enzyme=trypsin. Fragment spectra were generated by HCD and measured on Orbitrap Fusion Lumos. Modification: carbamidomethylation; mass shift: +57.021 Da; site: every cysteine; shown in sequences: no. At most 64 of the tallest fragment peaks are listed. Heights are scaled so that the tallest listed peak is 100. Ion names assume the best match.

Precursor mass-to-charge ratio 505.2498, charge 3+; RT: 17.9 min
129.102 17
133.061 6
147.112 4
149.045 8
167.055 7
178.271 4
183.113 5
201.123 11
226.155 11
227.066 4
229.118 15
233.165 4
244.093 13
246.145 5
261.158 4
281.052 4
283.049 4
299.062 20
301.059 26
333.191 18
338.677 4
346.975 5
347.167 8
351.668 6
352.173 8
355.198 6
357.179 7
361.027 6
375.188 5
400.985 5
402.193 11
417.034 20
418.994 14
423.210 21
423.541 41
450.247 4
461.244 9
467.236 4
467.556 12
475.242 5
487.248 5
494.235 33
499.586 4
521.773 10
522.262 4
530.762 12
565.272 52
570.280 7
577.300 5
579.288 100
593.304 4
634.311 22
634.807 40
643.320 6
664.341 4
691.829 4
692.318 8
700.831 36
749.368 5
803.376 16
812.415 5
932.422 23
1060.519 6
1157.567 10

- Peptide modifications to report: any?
  None to report.

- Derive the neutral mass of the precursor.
  M = (m/z − 1.00728) × 3 = 1512.728 Da.

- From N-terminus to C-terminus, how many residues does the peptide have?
  Peptide length = 13 residues.

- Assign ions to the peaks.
  y(3) at 347.17; y(4) at 494.24; y(5) at 565.27; y(6) 2+ at 351.67; y(7) at 803.38; y(7) 2+ at 402.19; y(8) at 932.42; y(9) at 1060.52; y(9) 2+ at 530.76; y(10) at 1157.57; y(10) 2+ at 579.29; y(11) 2+ at 643.32; y(12) 2+ at 700.83; y(12) 3+ at 467.56; b(2) at 229.12; b(3) at 357.18; b(7) at 812.42; b(8) 2+ at 475.24; y(10)-H2O 2+ at 570.28; y(11)-H2O 2+ at 634.31; y(11)-NH3 2+ at 634.81; y(12)-H2O 2+ at 691.83; y(12)-NH3 2+ at 692.32; a(2) at 201.12; internal-PK at 226.16; internal-DQ at 244.09; internal-PKE at 355.20; internal-PKETH at 593.30; internal-PKETHA at 664.34

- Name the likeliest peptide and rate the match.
  IDQPKETHAFGRD
Match confidence: 99%